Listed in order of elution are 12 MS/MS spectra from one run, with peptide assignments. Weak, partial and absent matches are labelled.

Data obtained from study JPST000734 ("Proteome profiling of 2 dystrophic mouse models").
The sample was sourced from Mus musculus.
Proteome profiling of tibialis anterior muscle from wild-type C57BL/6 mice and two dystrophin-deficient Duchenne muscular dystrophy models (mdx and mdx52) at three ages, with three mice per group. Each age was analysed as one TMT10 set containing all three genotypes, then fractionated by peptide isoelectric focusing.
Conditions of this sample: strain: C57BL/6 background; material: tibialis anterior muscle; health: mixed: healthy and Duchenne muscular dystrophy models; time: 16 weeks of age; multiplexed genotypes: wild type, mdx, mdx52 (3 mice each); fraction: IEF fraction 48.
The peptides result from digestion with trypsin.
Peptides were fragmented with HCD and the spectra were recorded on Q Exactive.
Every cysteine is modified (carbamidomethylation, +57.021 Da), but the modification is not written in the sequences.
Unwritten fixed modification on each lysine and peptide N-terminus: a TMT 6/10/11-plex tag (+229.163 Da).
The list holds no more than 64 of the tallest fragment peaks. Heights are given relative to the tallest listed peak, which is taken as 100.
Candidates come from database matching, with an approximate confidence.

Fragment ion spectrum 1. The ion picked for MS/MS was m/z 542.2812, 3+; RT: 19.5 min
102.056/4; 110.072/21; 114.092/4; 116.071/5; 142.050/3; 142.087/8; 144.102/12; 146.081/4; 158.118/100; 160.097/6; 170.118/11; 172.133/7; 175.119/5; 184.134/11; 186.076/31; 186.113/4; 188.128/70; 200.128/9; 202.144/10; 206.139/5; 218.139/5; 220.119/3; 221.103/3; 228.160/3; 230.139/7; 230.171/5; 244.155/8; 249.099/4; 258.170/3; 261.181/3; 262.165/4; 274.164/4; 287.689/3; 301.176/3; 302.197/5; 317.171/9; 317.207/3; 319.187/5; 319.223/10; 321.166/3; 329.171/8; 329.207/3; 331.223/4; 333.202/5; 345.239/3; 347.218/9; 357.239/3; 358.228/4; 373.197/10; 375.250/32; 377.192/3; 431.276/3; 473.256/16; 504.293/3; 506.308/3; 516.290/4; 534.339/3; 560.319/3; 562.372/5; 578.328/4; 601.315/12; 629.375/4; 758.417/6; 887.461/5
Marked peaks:
- 175.119: y1+ +R
- 516.290: y4+ +QNV
- 629.375: y5+ +L
- 758.417: y6+ +E
- 887.461: y7+ +E
- 358.228: b1+ +Q
- 473.256: b2+ +N(deam)
- 601.315: b3+ +Q
- 102.056: imm E
- 110.072: imm H
- 230.171: cleaved tag
Putative peptide: QN(deam)QHEELQNVR
Confidence: 90%
Other candidates: -
Modifications: deamidation on N2

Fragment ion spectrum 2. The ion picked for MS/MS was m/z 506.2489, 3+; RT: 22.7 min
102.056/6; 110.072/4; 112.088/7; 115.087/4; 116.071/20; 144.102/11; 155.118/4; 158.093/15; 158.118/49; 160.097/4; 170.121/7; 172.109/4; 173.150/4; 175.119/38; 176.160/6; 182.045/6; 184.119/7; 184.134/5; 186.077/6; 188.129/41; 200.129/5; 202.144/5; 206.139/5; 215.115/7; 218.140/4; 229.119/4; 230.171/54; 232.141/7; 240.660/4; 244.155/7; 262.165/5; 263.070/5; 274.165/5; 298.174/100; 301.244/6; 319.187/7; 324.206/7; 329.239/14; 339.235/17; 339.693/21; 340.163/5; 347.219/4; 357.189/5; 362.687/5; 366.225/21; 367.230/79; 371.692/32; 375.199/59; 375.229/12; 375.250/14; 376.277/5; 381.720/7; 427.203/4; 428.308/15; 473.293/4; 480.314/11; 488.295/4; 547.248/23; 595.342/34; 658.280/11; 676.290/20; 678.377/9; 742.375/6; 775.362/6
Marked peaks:
- 175.119: y1+ +R
- 232.141: y2+ +G
- 375.199: y3+ +E(me)
- 547.248: y5+ +GD
- 676.290: y6+ +E
- 775.362: y7+ +V
- 367.230: b1+ +H
- 184.119: b1++
- 480.314: b2+ +I
- 240.660: b2++
- 595.342: b3+ +D
- 298.174: b3++
- 742.375: b4+ +M(ox)
- 371.692: b4++
- 158.093: y1-NH3+
- 215.115: y2-NH3+
- 357.189: y3-H2O+
- 658.280: y6-H2O+
- 678.377: b4-CH4SO+
- 362.687: b4-H2O++
- 339.235: a1+
- 229.119: internal ID
- 263.070: internal DM(ox)
- 102.056: imm E
- 110.072: imm H
- 112.088: imm R-NH3
- 230.171: cleaved tag
Putative peptide: HIDM(ox)VEGDE(me)GR
Confidence: 90%
Other candidates: -
Modifications: oxidation on M4 and methylation on E9

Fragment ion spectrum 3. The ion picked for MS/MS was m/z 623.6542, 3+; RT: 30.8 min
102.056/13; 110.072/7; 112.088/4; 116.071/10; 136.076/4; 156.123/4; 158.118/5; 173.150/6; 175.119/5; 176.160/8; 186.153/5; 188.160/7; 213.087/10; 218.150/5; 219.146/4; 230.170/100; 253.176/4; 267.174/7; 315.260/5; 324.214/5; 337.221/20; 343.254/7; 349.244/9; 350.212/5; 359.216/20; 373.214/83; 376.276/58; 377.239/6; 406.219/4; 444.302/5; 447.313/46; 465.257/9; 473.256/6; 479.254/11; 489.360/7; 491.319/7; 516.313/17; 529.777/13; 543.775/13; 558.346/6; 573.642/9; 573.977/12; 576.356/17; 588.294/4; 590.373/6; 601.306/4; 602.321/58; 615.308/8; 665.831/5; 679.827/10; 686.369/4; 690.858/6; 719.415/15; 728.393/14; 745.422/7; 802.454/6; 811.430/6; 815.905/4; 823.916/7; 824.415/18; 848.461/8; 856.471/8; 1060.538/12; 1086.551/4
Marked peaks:
- 376.276: y1+ +K
- 447.313: y2+ +A
- 576.356: y3+ +E
- 719.415: y4+ +E(me)
- 848.461: y5+ +E
- 377.239: b1+ +F
- 267.174: b2++ +R
- 745.422: b4+ +PD
- 373.214: b4++
- 558.346: y3-H2O+
- 1060.538: y7-CH4SO+
- 516.313: b2-NH3+
- 728.393: b4-NH3+
- 349.244: a1+
- 602.321: precursor-CH4SO+++
- 102.056: imm E
- 112.088: imm R-NH3
- 230.170: cleaved tag
Putative peptide: FRPDM(ox)EEE(me)EAK
Confidence: 85%
Other candidates: -
Modifications: oxidation on M5 and methylation on E8

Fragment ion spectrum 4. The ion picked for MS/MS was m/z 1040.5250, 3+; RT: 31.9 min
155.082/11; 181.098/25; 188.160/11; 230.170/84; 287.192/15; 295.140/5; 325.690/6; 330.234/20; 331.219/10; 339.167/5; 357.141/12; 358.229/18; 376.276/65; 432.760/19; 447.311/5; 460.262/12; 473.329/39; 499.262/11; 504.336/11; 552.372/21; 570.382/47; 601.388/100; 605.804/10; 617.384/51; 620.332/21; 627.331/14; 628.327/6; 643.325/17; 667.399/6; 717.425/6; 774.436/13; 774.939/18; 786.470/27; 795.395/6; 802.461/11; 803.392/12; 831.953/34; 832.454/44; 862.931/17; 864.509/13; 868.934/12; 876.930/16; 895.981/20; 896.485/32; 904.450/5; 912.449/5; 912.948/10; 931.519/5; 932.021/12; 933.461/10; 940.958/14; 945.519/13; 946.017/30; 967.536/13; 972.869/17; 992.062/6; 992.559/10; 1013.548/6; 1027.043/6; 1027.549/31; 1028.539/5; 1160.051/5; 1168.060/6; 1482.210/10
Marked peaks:
- 376.276: y1+ +K
- 447.311: y2+ +A
- 504.336: y3+ +G
- 601.388: y4+ +P
- 786.470: y6+ +GQ
- 620.332: y11++
- 287.192: b1+ +G
- 358.229: b2+ +A
- 643.325: b5+ +P(ox)GD
- 605.804: b11++
- 803.392: b16++
- 876.930: b17++ +F
- 912.449: b18++ +A
- 940.958: b19++ +G
- 330.234: a2+
- 339.167: internal AGPP(ox)
- 357.141: internal AP(ox)GD
- 230.170: cleaved tag
Putative peptide: GAP(ox)GDRGEAGPP(ox)GPAGFAGPP(ox)GADGQPGAK
Confidence: 25%
Other candidates: GAP(ox)GDRGEAGPP(ox)GPAGFAGPPGADGQP(ox)GAK, probability 10%

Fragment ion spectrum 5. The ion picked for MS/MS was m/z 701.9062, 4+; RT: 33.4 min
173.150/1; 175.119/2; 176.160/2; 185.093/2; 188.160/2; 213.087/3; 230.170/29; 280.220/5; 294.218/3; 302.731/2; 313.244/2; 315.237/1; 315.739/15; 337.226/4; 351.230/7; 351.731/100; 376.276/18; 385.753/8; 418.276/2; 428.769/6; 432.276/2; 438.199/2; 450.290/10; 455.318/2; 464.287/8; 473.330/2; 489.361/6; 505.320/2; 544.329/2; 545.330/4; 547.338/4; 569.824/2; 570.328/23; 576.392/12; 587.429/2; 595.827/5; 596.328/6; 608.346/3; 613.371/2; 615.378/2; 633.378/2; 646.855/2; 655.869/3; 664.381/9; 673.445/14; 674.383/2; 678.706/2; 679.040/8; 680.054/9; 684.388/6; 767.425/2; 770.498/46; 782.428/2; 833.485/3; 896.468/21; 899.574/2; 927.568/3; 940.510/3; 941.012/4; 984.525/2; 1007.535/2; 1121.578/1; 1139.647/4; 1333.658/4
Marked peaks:
- 376.276: y1+ +K
- 489.361: y2+ +L
- 576.392: y3+ +S
- 673.445: y4+ +P
- 337.226: y4++
- 770.498: y5+ +P
- 385.753: y5++
- 833.485: y11++
- 587.429: b1+ +K
- 294.218: b1++
- 351.731: b2++ +D
- 428.769: b4++ +PG
- 927.568: b5+ +A
- 464.287: b5++
- 1139.647: b7+ +PD
- 570.328: b7++
- 608.346: b11+++
- 679.040: b13+++ +PD
- 899.574: a5+
- 185.093: internal PS
- 213.087: internal DP
- 438.199: internal PGAPD
- 455.318: internal PK
- 684.388: internal PKN(deam)N
- 782.428: internal PDPKN(deam)
- 896.468: internal PDPKN(deam)N
- 230.170: cleaved tag
Putative peptide: KDPGAPDPKN(deam)NPDPPSLK
Confidence: 55%
Other candidates: KDPGAPDPKNN(deam)PDPPSLK, probability 35%

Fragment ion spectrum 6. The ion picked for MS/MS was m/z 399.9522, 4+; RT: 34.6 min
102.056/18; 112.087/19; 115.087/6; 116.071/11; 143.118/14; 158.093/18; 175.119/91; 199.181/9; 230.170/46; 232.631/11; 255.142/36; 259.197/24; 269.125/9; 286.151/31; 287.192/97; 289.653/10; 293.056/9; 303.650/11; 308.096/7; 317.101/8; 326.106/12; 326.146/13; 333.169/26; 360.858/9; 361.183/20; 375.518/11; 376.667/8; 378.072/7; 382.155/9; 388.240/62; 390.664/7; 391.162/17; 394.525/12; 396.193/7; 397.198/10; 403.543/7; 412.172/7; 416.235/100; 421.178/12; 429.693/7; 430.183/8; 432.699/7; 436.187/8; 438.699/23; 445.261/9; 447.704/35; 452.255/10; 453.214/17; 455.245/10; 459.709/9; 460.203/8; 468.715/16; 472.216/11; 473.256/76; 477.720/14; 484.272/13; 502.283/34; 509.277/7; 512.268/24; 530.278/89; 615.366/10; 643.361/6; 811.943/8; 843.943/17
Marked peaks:
- 175.119: y1+ +R
- 421.178: y7++
- 477.720: y8++ +L
- 287.192: b1+ +G
- 416.235: b2+ +E
- 473.256: b3+ +G
- 530.278: b4+ +G
- 643.361: b5+ +I
- 158.093: y1-NH3+
- 412.172: y7-H2O++
- 468.715: y8-H2O++
- 455.245: b3-H2O+
- 512.268: b4-H2O+
- 259.197: a1+
- 388.240: a2+
- 445.261: a3+
- 502.283: a4+
- 615.366: a5+
- 102.056: imm E
- 112.087: imm R-NH3
- 230.170: cleaved tag
Putative peptide: GEGGILINSQGER, carrying a calcium ion in place of two protons (+37.947 Da) at an undetermined site
Confidence: 90%
Other candidates: -

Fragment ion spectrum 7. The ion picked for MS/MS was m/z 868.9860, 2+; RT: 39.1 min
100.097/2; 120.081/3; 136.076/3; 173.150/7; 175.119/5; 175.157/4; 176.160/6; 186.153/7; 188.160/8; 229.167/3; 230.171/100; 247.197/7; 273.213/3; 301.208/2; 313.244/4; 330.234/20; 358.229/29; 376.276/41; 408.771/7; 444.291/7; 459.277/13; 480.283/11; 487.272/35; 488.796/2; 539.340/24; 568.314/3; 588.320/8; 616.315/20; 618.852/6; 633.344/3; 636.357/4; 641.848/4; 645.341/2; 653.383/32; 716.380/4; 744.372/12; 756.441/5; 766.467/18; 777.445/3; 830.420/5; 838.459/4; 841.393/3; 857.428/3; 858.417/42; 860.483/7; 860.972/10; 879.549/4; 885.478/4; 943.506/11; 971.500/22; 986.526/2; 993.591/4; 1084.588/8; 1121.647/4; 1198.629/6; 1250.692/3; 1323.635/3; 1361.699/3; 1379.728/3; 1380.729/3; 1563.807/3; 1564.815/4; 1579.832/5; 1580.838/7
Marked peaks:
- 376.276: y1+ +K
- 539.340: y2+ +Y
- 653.383: y3+ +N
- 766.467: y4+ +I
- 879.549: y5+ +I
- 993.591: y6+ +N
- 1121.647: y7+ +Q
- 1250.692: y8+ +E
- 1379.728: y9+ +Q(deam)
- 358.229: b1+ +Q
- 487.272: b2+ +Q(deam)
- 616.315: b3+ +E
- 744.372: b4+ +Q
- 858.417: b5+ +N
- 971.500: b6+ +I
- 1084.588: b7+ +I
- 1198.629: b8+ +N
- 1361.699: b9+ +Y
- 636.357: y3-NH3+
- 841.393: b5-NH3+
- 330.234: a1+
- 459.277: a2+
- 588.320: a3+
- 716.380: a4+
- 830.420: a5+
- 943.506: a6+
- 136.076: imm Y
- 230.171: cleaved tag
- 1380.729: y9+ isotope
Putative peptide: QQ(deam)EQNIINYK
Confidence: 99%
Other candidates: -
Modifications: deamidation on Q2

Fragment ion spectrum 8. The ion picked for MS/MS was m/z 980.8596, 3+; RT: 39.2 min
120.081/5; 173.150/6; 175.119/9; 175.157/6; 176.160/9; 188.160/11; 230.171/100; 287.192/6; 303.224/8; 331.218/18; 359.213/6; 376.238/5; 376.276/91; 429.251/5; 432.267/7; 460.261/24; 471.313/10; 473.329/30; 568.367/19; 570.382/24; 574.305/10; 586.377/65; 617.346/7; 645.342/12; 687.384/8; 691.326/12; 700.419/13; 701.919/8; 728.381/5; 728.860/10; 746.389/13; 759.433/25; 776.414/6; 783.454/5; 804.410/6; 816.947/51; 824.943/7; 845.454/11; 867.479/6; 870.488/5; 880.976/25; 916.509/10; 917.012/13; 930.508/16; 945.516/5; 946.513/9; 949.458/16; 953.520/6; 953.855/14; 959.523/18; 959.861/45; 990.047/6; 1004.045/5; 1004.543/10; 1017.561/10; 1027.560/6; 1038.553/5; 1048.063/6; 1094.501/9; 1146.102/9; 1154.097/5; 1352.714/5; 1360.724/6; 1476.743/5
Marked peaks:
- 376.276: y1+ +K
- 473.329: y2+ +P
- 586.377: y3+ +P(ox)
- 700.419: y4+ +N
- 331.218: b1+ +T
- 460.261: b2+ +E
- 574.305: b4+ +GG
- 645.342: b5+ +A
- 746.389: b6+ +T
- 845.454: b7+ +V
- 946.513: b8+ +T
- 701.919: b10++ +VK
- 759.433: b11++ +D
- 816.947: b12++ +D
- 880.976: b13++ +Q
- 930.508: b14++ +V
- 1004.045: b15++ +F
- 568.367: y3-H2O+
- 783.454: y5-CH4SO+
- 870.488: y6-CH4SO+
- 1017.561: y7-CH4SO+
- 728.381: b6-H2O+
- 1027.560: b9-H2O+
- 1038.553: b16-H2O++
- 303.224: a1+
- 432.267: a2+
- 617.346: a5+
- 959.523: precursor-CH4SO+++
- 687.384: internal VKDD
- 120.081: imm F
- 230.171: cleaved tag
- 959.861: precursor-CH4SO+++ isotope
- 1004.543: b15++ isotope
Putative peptide: TEGGATVTVKDDQVFSM(ox)NP(ox)PK
Confidence: 70%
Other candidates: -

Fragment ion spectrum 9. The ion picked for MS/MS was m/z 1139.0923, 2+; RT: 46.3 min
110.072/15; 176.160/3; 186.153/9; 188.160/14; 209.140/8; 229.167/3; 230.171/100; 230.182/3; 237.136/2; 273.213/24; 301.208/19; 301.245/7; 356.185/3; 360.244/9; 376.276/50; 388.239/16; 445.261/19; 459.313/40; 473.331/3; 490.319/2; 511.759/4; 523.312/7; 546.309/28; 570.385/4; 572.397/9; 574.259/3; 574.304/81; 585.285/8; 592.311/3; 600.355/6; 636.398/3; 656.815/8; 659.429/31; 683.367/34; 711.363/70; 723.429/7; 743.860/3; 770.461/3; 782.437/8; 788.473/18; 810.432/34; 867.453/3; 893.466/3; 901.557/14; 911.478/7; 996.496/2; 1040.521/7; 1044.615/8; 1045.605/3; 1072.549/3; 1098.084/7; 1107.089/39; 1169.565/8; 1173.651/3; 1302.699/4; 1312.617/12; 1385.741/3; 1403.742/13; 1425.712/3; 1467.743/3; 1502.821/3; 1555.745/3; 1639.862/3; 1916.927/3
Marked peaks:
- 376.276: y1+ +K
- 523.312: y2+ +M(ox)
- 636.398: y3+ +L
- 723.429: y4+ +S
- 1467.743: y10+
- 301.208: b1+ +A
- 388.239: b2+ +S
- 445.261: b3+ +G
- 574.304: b4+ +E
- 711.363: b5+ +H
- 810.432: b6+ +V
- 911.478: b7+ +T
- 1040.521: b8+ +E
- 1169.565: b9+ +E
- 585.285: b9++
- 1312.617: b10+ +E(me)
- 656.815: b10++
- 1425.712: b11+ +I
- 459.313: y2-CH4SO+
- 572.397: y3-CH4SO+
- 659.429: y4-CH4SO+
- 788.473: y5-CH4SO+
- 901.557: y6-CH4SO+
- 1044.615: y7-CH4SO+
- 1173.651: y8-CH4SO+
- 1302.699: y9-CH4SO+
- 1403.742: y10-CH4SO+
- 1502.821: y11-CH4SO+
- 893.466: b7-H2O+
- 511.759: b8-H2O++
- 273.213: a1+
- 360.244: a2+
- 546.309: a4+
- 683.367: a5+
- 782.437: a6+
- 1107.089: precursor-CH4SO++
- 209.140: internal HV-CO
- 237.136: internal HV
- 110.072: imm H
- 230.171: cleaved tag
Putative peptide: ASGEHVTEEE(me)IESLM(ox)K
Confidence: 90%
Other candidates: -
Modifications: methylation on E10 and oxidation on M15

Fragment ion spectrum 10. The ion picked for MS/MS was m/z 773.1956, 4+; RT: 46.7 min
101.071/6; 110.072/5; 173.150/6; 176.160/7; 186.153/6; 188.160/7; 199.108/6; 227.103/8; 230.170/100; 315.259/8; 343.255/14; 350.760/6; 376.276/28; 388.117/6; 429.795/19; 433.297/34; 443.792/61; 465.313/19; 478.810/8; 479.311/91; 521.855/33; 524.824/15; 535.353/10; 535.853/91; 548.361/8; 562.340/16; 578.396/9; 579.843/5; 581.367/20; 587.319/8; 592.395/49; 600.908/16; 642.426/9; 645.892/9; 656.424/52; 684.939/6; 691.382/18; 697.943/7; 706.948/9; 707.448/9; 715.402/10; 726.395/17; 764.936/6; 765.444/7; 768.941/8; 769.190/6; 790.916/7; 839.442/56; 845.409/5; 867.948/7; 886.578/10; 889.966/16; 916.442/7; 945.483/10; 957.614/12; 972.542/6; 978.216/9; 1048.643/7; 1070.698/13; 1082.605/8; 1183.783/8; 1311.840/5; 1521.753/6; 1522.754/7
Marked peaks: none
Putative peptide: no confident match

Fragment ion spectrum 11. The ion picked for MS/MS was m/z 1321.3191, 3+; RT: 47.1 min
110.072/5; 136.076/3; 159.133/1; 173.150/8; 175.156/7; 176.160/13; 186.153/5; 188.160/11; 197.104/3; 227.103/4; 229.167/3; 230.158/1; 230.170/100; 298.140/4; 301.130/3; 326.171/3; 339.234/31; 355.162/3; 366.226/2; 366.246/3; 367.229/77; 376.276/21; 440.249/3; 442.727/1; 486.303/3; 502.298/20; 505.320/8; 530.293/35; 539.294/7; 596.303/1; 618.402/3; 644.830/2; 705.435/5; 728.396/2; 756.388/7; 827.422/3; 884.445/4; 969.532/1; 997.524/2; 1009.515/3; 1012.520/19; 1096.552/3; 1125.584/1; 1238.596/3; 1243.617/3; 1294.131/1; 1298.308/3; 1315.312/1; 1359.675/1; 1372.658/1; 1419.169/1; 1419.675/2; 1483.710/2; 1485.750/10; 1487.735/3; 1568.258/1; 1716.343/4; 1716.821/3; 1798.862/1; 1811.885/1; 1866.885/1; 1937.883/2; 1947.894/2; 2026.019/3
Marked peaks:
- 376.276: y1+ +K
- 505.320: y2+ +E
- 618.402: y3+ +L
- 705.435: y4+ +S
- 1009.515: y7+ +GSC
- 1096.552: y8+ +S
- 1243.617: y9+ +F
- 1372.658: y10+ +E
- 1485.750: y11+ +I
- 1012.520: y16++
- 1716.343: y30++
- 367.229: b1+ +H
- 530.293: b2+ +Y
- 756.388: b4+ +PE
- 827.422: b5+ +A
- 884.445: b6+ +G
- 442.727: b6++
- 997.524: b7+ +I
- 1125.584: b8+ +Q
- 644.830: b9++ +Y
- 1937.883: b16+
- 1238.596: b21++
- 1359.675: b23++ +IE
- 339.234: a1+
- 502.298: a2+
- 728.396: a4+
- 969.532: a7+
- 1315.312: precursor-NH3+++
- 227.103: internal PE
- 298.140: internal PEA
- 326.171: internal PLD
- 355.162: internal PEAG
- 596.303: internal PEAGIQ
- 110.072: imm H
- 136.076: imm Y
- 230.170: cleaved tag
Putative peptide: HYPEAGIQYSSTTTGDGRPLDIEFSGSCSLEK at M+1
Confidence: 99%
Other candidates: -
Modifications: only the fixed ones

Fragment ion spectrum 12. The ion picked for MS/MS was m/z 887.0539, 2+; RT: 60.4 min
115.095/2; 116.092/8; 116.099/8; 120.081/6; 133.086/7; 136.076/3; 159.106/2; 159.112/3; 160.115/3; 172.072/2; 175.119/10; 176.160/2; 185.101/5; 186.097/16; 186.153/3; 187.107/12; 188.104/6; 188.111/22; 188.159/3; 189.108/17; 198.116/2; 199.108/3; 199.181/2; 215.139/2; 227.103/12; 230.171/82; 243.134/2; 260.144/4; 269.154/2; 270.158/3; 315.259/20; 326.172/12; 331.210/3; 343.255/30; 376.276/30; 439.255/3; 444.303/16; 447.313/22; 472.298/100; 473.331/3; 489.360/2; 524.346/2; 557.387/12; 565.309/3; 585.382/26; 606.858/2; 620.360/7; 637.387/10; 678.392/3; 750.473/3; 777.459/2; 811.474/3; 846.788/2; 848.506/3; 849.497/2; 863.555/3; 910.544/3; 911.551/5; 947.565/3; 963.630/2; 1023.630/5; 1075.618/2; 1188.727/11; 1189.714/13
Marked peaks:
- 376.276: y1+ +K
- 447.313: y2+ +A
- 637.387: y3+ +W(kyn)
- 750.473: y4+ +L
- 863.555: y5+ +L
- 1188.727: y8+ +PEV
- 343.255: b1+ +I
- 472.298: b2+ +E
- 585.382: b3+ +I
- 811.474: b5+ +PE
- 910.544: b6+ +V
- 1023.630: b7+ +L
- 620.360: y3-NH3+
- 315.259: a1+
- 444.303: a2+
- 557.387: a3+
- 199.108: internal PE-CO
- 215.139: internal EI-CO
- 227.103: internal PE
- 243.134: internal EI
- 326.172: internal PEV
- 439.255: internal IPEV
- 230.171: cleaved tag
Putative peptide: IEIPEVLLW(kyn)AK
Confidence: 90%
Other candidates: -
Modifications: oxidation to kynurenine on W9